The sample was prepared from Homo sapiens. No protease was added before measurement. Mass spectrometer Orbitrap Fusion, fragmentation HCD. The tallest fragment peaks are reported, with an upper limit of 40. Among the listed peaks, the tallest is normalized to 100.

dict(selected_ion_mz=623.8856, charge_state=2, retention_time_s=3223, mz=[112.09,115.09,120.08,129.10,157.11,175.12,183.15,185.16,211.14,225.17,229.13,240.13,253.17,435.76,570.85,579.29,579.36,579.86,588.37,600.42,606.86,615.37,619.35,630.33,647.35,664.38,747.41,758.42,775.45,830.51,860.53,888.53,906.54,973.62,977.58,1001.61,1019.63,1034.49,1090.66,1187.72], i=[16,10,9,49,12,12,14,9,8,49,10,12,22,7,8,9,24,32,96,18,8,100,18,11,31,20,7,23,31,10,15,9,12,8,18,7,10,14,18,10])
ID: RLFTEKILRA, 0.99
Molecular formula: C57H99N17O14 | Calculated mass: 1245.7557 Da | Precursor error: +0.7 ppm | Bond coverage: 8 of 9 | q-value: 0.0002 | Taxon: Homo sapiens | Order not shown by the fragments: T4-E5
Ions assigned: imm R-NH3 = 112.09 | imm F = 120.08 | y2-NH3 = 229.13 | b2-NH3 = 253.17 | b7-H2O++ = 435.76 | b9-NH3++ = 570.85 | b9++ = 579.36 | y5 = 600.42 | precursor-NH3++ = 615.37 | a5 = 619.35 | b5-NH3 = 630.33 | b5 = 647.35 | b6-NH3 = 758.42 | b6 = 775.45 | y7 = 830.51 | a7 = 860.53 | b7 = 888.53 | a8 = 973.62 | y8 = 977.58 | b8 = 1001.61 | y9 = 1090.66